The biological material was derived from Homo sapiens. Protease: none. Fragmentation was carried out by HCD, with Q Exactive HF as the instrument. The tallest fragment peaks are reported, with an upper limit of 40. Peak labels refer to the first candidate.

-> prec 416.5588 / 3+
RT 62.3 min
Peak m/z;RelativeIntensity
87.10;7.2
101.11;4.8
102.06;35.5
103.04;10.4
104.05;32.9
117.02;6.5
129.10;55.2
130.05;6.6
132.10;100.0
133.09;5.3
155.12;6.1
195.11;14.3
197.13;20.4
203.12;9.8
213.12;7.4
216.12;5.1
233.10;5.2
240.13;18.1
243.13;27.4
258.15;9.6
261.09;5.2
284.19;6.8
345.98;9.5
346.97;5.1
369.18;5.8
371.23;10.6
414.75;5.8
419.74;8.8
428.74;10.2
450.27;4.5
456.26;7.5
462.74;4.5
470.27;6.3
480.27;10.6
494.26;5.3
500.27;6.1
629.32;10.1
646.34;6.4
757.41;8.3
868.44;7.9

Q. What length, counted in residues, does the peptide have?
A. Peptide length = 10 residues.

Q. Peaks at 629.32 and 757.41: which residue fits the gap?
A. The spacing comes out at 128.09. That corresponds to lysine (K), residue mass 128.09.

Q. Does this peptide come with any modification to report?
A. No, nothing to report.

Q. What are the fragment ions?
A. y1 = 132.10 | b2 = 258.15 | b3 = 371.23 | b4 = 500.27 | b5 = 629.32 | b6 = 757.41 | b7^2+ = 428.74 | b8^2+ = 494.26 | y2-H2O = 243.13 | b2-H2O = 240.13 | b7-H2O^2+ = 419.74 | a1 = 101.11 | int ME-CO = 233.10 | int ME = 261.09 | imm. E = 102.06 | imm. M = 104.05

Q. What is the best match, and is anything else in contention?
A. KELEEKVMEL [99%]